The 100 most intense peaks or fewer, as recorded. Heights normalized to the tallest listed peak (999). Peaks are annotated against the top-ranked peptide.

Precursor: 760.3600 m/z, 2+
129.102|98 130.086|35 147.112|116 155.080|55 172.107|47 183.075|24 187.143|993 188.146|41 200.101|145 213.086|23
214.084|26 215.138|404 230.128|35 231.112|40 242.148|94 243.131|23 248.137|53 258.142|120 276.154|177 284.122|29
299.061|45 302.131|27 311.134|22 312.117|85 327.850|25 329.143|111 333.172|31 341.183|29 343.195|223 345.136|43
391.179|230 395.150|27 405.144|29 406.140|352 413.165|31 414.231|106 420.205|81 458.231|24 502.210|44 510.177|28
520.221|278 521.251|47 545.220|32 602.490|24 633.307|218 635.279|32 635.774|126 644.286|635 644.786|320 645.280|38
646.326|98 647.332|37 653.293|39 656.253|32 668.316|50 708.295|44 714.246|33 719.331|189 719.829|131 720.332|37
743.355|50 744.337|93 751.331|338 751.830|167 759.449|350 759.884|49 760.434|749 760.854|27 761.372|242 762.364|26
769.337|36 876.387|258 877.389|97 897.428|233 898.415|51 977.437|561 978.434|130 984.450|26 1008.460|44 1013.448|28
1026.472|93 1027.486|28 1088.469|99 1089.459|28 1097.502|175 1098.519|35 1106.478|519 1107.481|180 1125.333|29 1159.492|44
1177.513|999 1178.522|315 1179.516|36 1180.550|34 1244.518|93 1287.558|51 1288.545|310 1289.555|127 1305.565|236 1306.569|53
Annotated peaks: 147.112 -> y1 | 276.154 -> y2 | 391.179 -> y3 | 520.221 -> y4 | 633.307 -> y5 | 876.387 -> y7 | 977.437 -> y8 | 1106.478 -> y9 | 1177.513 -> y10 | 1305.565 -> y11 | 653.293 -> y11^2+ | 215.138 -> b2 | 343.195 -> b3 | 414.231 -> b4 | 129.102 -> y1-18 | 130.086 -> y1-17 | 258.142 -> y2-18 | 502.210 -> y4-18 | 743.355 -> y6-18 | 744.337 -> y6-17 | 1088.469 -> y9-18 | 1159.492 -> y10-18 | 1287.558 -> y11-18 | 1288.545 -> y11-17 | 644.286 -> y11-18^2+ | 187.143 -> a2 | 172.107 -> QA-28 internal | 200.101 -> QA internal | 242.148 -> LQ internal | 243.131 -> LE internal | 284.122 -> AET-18 internal | 302.131 -> AET internal | 311.134 -> QAE-18 internal | 329.143 -> QAE internal | 345.136 -> TDQ internal | 188.146 -> a2 M+1 | 644.786 -> y11-18^2+ M+1 | 877.389 -> y7 M+1 | 978.434 -> y8 M+1 | 1107.481 -> y9 M+1 | 1178.522 -> y10 M+1 | 1179.516 -> y10 M+2 | 1289.555 -> y11-17 M+1 | 1306.569 -> y11 M+1
Peptide call: TLQAETDQLEDEK [99%]
Elemental formula: C62H102N16O28
Source protein: Protein c-Fos (FOS, P01100)
Location: 164-176
Organism: Homo sapiens
Residues whose order the peaks leave open: T1-L2, D7-Q8

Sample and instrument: Source species: Homo sapiens. Spectra were acquired by HCD fragmentation.